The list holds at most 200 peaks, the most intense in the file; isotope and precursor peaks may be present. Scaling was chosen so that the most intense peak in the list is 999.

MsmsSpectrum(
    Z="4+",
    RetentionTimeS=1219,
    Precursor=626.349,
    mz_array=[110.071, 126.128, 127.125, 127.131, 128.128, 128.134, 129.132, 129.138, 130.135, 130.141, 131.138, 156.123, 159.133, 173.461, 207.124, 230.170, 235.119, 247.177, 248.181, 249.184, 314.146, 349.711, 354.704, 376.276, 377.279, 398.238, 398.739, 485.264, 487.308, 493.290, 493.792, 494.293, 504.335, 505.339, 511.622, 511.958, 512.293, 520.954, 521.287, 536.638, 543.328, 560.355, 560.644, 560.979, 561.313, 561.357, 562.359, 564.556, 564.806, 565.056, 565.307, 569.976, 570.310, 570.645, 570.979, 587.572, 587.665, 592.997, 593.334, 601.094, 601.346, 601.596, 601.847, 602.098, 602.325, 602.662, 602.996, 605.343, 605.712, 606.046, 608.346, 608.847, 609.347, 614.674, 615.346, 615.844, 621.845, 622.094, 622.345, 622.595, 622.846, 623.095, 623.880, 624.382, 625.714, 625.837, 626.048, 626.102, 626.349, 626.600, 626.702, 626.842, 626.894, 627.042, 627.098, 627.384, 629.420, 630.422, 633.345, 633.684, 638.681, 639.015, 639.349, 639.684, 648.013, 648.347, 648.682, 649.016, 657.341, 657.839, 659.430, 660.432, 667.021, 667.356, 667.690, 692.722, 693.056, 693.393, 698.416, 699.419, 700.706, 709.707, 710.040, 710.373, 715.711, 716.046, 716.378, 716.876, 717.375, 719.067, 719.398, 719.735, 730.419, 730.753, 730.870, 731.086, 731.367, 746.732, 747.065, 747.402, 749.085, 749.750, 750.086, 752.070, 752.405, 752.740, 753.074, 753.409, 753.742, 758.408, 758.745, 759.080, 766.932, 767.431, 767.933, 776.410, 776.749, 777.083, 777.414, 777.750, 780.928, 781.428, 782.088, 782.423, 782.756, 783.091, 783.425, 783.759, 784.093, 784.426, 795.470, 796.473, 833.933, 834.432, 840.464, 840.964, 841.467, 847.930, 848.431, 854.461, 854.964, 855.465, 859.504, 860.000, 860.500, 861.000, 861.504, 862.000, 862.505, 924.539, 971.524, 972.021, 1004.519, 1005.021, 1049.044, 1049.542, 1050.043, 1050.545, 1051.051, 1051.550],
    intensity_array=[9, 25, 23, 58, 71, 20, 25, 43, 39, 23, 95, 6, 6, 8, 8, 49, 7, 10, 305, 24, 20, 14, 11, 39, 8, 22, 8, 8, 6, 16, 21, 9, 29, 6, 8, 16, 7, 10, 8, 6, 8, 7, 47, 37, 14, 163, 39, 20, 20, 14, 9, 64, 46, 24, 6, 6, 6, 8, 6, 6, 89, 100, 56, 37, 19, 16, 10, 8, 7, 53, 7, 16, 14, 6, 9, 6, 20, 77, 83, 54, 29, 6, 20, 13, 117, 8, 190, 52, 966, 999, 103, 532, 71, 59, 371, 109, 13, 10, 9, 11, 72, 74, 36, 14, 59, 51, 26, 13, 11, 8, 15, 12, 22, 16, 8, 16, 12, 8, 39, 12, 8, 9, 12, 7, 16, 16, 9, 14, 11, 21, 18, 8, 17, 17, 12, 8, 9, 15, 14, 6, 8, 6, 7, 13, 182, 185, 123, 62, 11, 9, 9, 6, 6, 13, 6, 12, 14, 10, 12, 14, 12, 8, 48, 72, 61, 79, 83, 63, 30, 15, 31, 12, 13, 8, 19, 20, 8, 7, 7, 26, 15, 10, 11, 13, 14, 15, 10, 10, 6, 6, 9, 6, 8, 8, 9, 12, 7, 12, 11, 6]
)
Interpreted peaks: y1 +K[+229.1629] = 376.276; y2 +Q = 504.335; y3 +G = 561.357; y4 +H = 698.416; y4++ = 349.711; y5 +P = 795.470; y5++ = 398.238; b13++ = 780.928; b13+++ = 520.954; b14++ +F = 854.461; b14+++ = 569.976; b15+++ +P = 602.325; b16++ +H = 971.524; b16+++ = 648.013; b17+++ +G = 667.021; b18+++ +Q = 709.707; y2-NH3 = 487.308; precursor-H2O++++ = 621.845; precursor-NH3++++ = 622.094; precursor++++ = 626.349; immonium H = 110.071; intact tag = 230.170; tag reporter = 126.128; tag reporter = 127.125; tag reporter = 127.131; tag reporter = 128.128; tag reporter = 128.134; tag reporter = 129.132; tag reporter = 129.138; tag reporter = 130.135; tag reporter = 130.141; tag reporter = 131.138; y1 13C = 377.279; y5++ 13C = 398.739; y2 13C = 505.339; b13+++ 13C = 521.287; y3 13C = 562.359; b14+++ 13C = 570.310; b14+++ 13C2 = 570.645; b14+++ 13C3 = 570.979; b15+++ 13C = 602.662; b15+++ 13C2 = 602.996; precursor-NH3++++ 13C = 622.345; precursor-NH3++++ 13C2 = 622.595; precursor-NH3++++ 13C3 = 622.846; precursor++++ 13C = 626.600; b16+++ 13C = 648.347; b16+++ 13C2 = 648.682; b16+++ 13C3 = 649.016; b17+++ 13C = 667.356; b17+++ 13C2 = 667.690; y4 13C = 699.419; b18+++ 13C = 710.040; b18+++ 13C2 = 710.373; b13++ 13C = 781.428; y5 13C = 796.473; b14++ 13C = 854.964; b14++ 13C2 = 855.465; b16++ 13C = 972.021
Peptide call: GGSK[+229.1629]GRLPSEFSQFPHGQK[+229.1629]
How sure: 0.65
Other possibilities: none found
Observed mass: 2501.367 Da

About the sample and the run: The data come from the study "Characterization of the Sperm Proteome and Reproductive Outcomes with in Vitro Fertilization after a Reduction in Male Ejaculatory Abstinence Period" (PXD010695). The biological material was derived from Homo sapiens. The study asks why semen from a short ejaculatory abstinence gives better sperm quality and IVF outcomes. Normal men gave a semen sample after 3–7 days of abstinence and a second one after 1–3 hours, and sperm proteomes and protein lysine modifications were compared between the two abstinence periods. The sample: material: sperm from semen; clinical group: normal. The digestion used trypsin. Spectra from Orbitrap Fusion, fragmentation method HCD.